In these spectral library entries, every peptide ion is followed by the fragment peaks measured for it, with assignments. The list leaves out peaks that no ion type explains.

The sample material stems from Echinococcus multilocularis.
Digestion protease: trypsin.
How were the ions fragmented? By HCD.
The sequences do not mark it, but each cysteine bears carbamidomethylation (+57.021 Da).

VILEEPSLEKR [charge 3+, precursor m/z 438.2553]
- ion 102.055: 0.11 [imm. E]
- ion 158.093: 0.04 [y1-NH3]
- ion 173.128: 0.19 [internal-SL-CO]
- ion 175.119: 0.37 [y1]
- ion 183.113: 0.06 [internal-SL-H2O]
- ion 185.165: 1.00 [a2]
- ion 199.181: 0.14 [internal-IL-CO]
- ion 201.123: 0.48 [internal-SL]
- ion 213.160: 0.25 [b2]
- ion 215.139: 0.53 [internal-LE-CO]
- ion 227.175: 0.07 [internal-IL]
- ion 231.096: 0.07 [internal-EE-CO]
- ion 241.082: 0.06 [internal-EE-H2O]
- ion 243.134: 0.54 [internal-LE]
- ion 259.094: 0.07 [internal-EE]
- ion 303.214: 0.28 [y2]
- ion 365.217: 0.44 [y6^2]
- ion 372.176: 0.06 [internal-LEE]
- ion 420.733: 0.37 [y7-H2O^2]
- ion 432.257: 0.09 [y3]
- ion 485.254: 0.09 [y8-H2O^2]
- ion 494.258: 0.04 [y8^2]
- ion 545.344: 0.09 [y4]
- ion 550.799: 0.05 [y9^2]
- ion 632.374: 0.17 [y5]
- ion 712.403: 0.04 [y6-NH3]
- ion 729.426: 0.86 [y6]
- ion 840.455: 0.07 [y7-H2O]
- ion 858.466: 0.28 [y7]
- ion 987.509: 0.16 [y8]
Probability: 99%

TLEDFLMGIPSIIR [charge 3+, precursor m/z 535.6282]
- ion 120.081: 0.19 [imm. F]
- ion 157.097: 0.03 [internal-PS-CO]
- ion 158.092: 0.03 [y1-NH3]
- ion 167.082: 0.02 [internal-PS-H2O]
- ion 175.119: 0.19 [y1]
- ion 185.092: 0.06 [internal-PS]
- ion 187.144: 0.18 [a2]
- ion 189.069: 0.02 [internal-MG]
- ion 197.129: 0.02 [b2-H2O]
- ion 199.181: 0.03 [internal-II-CO]
- ion 201.123: 0.02 [internal-SI]
- ion 215.139: 0.08 [b2]
- ion 227.064: 0.02 [internal-ED-H2O]
- ion 227.175: 0.03 [internal-II]
- ion 233.165: 0.02 [internal-FL-CO]
- ion 235.108: 0.02 [internal-DF-CO]
- ion 243.134: 0.04 [internal-LE]
- ion 245.076: 0.03 [internal-ED]
- ion 261.160: 0.03 [internal-FL]
- ion 263.102: 0.04 [internal-DF]
- ion 271.178: 0.05 [y2-NH3]
- ion 280.165: 0.05 [internal-IPS-H2O]
- ion 288.202: 0.04 [y2]
- ion 293.190: 0.24 [y5^2]
- ion 298.177: 0.07 [internal-IPS]
- ion 374.136: 0.02 [internal-EDF-H2O]
- ion 376.189: 0.04 [internal-DFL]
- ion 392.145: 0.03 [internal-EDF]
- ion 401.287: 0.07 [y3]
- ion 441.198: 0.02 [b4-H2O]
- ion 459.214: 0.05 [b4]
- ion 488.319: 0.27 [y4]
- ion 567.359: 0.04 [y5-H2O]
- ion 568.351: 0.06 [y5-NH3]
- ion 585.372: 1.00 [y5]
- ion 588.266: 0.04 [b5-H2O]
- ion 606.278: 0.03 [b5]
- ion 701.345: 0.03 [b6-H2O]
- ion 719.363: 0.05 [b6]
- ion 755.483: 0.11 [y7]
- ion 886.516: 0.05 [y8]
- ion 889.409: 0.02 [b8-H2O]
Probability: 99%

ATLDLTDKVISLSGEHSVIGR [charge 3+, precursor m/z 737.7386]
- ion 155.082: 0.11 [b2-H2O]
- ion 158.092: 0.10 [y1-NH3]
- ion 173.092: 0.70 [b2]
- ion 173.128: 0.12 [internal-IS-CO]
- ion 175.119: 0.24 [y1]
- ion 185.165: 0.25 [internal-VI-CO]
- ion 187.144: 0.48 [internal-TL-CO]
- ion 201.123: 0.34 [internal-IS]
- ion 213.160: 0.17 [internal-VI]
- ion 215.139: 0.26 [internal-TL]
- ion 229.118: 0.34 [internal-LD]
- ion 232.140: 0.27 [y2]
- ion 244.129: 0.23 [internal-DK]
- ion 268.165: 0.35 [b3-H2O]
- ion 312.155: 0.11 [internal-TLD-H2O]
- ion 325.690: 0.14 [y6-H2O^2]
- ion 327.166: 0.10 [internal-TDK-H2O]
- ion 330.166: 0.35 [internal-TLD]
- ion 334.696: 0.34 [y6^2]
- ion 343.198: 0.11 [internal-DKV]
- ion 345.176: 0.15 [internal-TDK]
- ion 345.225: 0.27 [y3]
- ion 383.194: 0.16 [b4-H2O]
- ion 401.203: 0.37 [b4]
- ion 427.729: 0.11 [y8^2]
- ion 471.243: 0.29 [y9^2]
- ion 514.287: 0.11 [b5]
- ion 531.326: 0.86 [y5]
- ion 571.300: 0.19 [y11^2]
- ion 627.844: 0.15 [y12^2]
- ion 668.384: 0.61 [y6]
- ion 677.378: 0.11 [y13^2]
- ion 680.373: 0.11 [y19^3]
- ion 741.426: 0.21 [y14^2]
- ion 797.428: 0.16 [y7]
- ion 849.463: 0.19 [y16^2]
- ion 854.449: 0.58 [y8]
- ion 923.470: 0.11 [y9-H2O]
- ion 941.480: 1.00 [y9]
- ion 957.529: 0.22 [b9]
- ion 963.522: 0.17 [y18^2]
- ion 1054.562: 0.37 [y10]
- ion 1123.583: 0.11 [y11-H2O]
- ion 1141.597: 0.99 [y11]
- ion 1254.676: 0.69 [y12]
- ion 1353.750: 0.25 [y13]
Probability: 99%

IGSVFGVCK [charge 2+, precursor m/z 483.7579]
- ion 72.082: 0.18 [imm. V]
- ion 84.081: 0.08 [imm. K-NH3]
- ion 86.097: 1.00 [imm. L/I]
- ion 120.081: 0.30 [imm. F]
- ion 129.102: 0.16 [y1-H2O]
- ion 130.087: 0.04 [y1-NH3]
- ion 133.043: 0.18 [imm. C(cam)]
- ion 143.118: 0.06 [a2]
- ion 147.112: 0.06 [y1]
- ion 159.113: 0.09 [internal-SV-CO]
- ion 171.113: 0.17 [b2]
- ion 187.107: 0.04 [internal-SV]
- ion 240.134: 0.08 [b3-H2O]
- ion 258.145: 0.06 [b3]
- ion 289.133: 0.06 [y2-H2O]
- ion 290.114: 0.03 [y2-NH3]
- ion 304.167: 0.05 [internal-VFG]
- ion 307.143: 0.35 [y2]
- ion 406.215: 0.04 [y3]
- ion 463.236: 0.15 [y4]
- ion 610.301: 0.21 [y5]
- ion 709.366: 0.03 [y6]
- ion 796.400: 0.04 [y7]
- ion 853.417: 0.10 [y8]
Probability: 99%